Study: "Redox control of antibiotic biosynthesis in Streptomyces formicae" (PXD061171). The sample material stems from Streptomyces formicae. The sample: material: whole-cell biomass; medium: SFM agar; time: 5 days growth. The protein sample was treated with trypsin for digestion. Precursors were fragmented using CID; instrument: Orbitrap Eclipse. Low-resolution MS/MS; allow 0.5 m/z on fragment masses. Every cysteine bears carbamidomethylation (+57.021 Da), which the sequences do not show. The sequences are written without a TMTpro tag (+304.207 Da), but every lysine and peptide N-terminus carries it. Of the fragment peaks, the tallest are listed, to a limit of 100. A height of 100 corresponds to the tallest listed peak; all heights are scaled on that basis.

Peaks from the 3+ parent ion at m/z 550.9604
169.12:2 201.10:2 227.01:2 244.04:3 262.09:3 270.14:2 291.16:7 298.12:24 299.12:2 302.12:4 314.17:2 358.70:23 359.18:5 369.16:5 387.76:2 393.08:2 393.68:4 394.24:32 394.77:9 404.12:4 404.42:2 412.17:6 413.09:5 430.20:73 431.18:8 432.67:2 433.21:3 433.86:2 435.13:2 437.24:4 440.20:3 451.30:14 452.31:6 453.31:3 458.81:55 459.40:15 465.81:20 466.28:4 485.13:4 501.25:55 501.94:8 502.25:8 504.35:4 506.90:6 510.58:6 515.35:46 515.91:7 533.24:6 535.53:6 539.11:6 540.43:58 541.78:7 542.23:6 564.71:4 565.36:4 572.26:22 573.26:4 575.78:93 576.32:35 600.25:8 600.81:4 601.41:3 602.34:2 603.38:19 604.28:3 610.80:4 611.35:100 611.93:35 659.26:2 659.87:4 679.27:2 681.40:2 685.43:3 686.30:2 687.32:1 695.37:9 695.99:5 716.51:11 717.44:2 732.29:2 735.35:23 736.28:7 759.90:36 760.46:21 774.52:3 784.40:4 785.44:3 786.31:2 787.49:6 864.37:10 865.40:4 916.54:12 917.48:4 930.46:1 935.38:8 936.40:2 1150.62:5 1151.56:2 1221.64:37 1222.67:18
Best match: AQVLAEYAAPAEN
Certainty: firm
Modified residues: only the fixed ones; Calculated mass: 1649.8585 Da; Matched intensity: 64%; Cleavages seen: 11 of 12; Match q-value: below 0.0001; Neutral mass: 1649.859 Da; Residues whose order the peaks leave open: A1-Q2
Marked peaks:
- 262.09: y(2)
- 430.20: y(4)
- 501.25: y(5)
- 572.26: y(6)
- 735.35: y(7)
- 864.37: y(8)
- 935.38: y(9)
- 504.35: b(2)
- 603.38: b(3)
- 716.51: b(4)
- 358.70: b(4)++
- 787.49: b(5)
- 394.24: b(5)++
- 916.54: b(6)
- 458.81: b(6)++
- 540.43: b(7)++
- 1150.62: b(8)
- 575.78: b(8)++
- 1221.64: b(9)
- 611.35: b(9)++
- 659.87: b(10)++
- 695.37: b(11)++
- 759.90: b(12)++
- 412.17: y(4)-H2O
- 431.18: y(4) iso1
- 573.26: y(6) iso1
- 604.28: b(3) iso1
- 717.44: b(4) iso1
- 736.28: y(7) iso1
- 865.40: y(8) iso1
- 917.48: b(6) iso1
- 936.40: y(9) iso1
- 1151.56: b(8) iso1
- 1222.67: b(9) iso1